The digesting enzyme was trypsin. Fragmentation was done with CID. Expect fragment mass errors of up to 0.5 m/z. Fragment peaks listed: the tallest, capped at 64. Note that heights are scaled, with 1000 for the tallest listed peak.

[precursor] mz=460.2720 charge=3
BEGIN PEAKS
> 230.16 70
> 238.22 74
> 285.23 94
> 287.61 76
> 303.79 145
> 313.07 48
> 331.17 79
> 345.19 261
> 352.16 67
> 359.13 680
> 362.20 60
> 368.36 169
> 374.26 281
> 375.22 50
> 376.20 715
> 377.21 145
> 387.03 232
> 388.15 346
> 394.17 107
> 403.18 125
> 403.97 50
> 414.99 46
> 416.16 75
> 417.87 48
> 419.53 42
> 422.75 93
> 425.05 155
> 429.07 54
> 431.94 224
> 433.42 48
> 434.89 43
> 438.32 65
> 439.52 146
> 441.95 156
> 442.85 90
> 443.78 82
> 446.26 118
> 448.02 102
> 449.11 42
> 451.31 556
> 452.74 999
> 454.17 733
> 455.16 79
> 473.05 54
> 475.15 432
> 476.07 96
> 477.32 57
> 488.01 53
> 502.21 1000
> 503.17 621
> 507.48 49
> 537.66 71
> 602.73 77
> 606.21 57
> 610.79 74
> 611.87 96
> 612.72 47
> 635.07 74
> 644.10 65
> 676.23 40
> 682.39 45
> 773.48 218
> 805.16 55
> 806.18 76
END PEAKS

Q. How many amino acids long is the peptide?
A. Number of residues: 8.

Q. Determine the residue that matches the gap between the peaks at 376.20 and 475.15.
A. gap=98.95; residue=valine (V); residue mass=99.07

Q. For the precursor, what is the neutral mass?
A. 1377.794 Da. Working: subtract the proton mass 1.00728 from the m/z, then multiply by 3.

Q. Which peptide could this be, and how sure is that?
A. (tmt)-SEVVEMVK(tmt)
Posterior probability: 0.99
Competing matches: none

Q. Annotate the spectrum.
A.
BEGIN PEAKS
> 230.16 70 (?)
> 238.22 74 (?)
> 285.23 94 (?)
> 287.61 76 (?)
> 303.79 145 (y3^2)
> 313.07 48 (?)
> 331.17 79 (?)
> 345.19 261 (?)
> 352.16 67 (?)
> 359.13 680 (?)
> 362.20 60 (?)
> 368.36 169 (y4^2)
> 374.26 281 (?)
> 375.22 50 (?)
> 376.20 715 (y1)
> 377.21 145 (y1+i)
> 387.03 232 (?)
> 388.15 346 (?)
> 394.17 107 (?)
> 403.18 125 (?)
> 403.97 50 (?)
> 414.99 46 (?)
> 416.16 75 (?)
> 417.87 48 (y5^2)
> 419.53 42 (?)
> 422.75 93 (?)
> 425.05 155 (?)
> 429.07 54 (?)
> 431.94 224 (?)
> 433.42 48 (?)
> 434.89 43 (?)
> 438.32 65 (?)
> 439.52 146 (?)
> 441.95 156 (?)
> 442.85 90 (?)
> 443.78 82 (?)
> 446.26 118 (b2)
> 448.02 102 (?)
> 449.11 42 (?)
> 451.31 556 (?)
> 452.74 999 (b6^2)
> 454.17 733 (precursor-18^3)
> 455.16 79 (?)
> 473.05 54 (?)
> 475.15 432 (y2)
> 476.07 96 (y2+i)
> 477.32 57 (?)
> 488.01 53 (?)
> 502.21 1000 (b7^2)
> 503.17 621 (?)
> 507.48 49 (?)
> 537.66 71 (?)
> 602.73 77 (?)
> 606.21 57 (?)
> 610.79 74 (?)
> 611.87 96 (?)
> 612.72 47 (?)
> 635.07 74 (?)
> 644.10 65 (?)
> 676.23 40 (?)
> 682.39 45 (?)
> 773.48 218 (b5)
> 805.16 55 (?)
> 806.18 76 (?)
END PEAKS

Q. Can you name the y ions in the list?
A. y1, y2, y3, y4 and y5.

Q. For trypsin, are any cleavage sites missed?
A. Missed cleavages: none.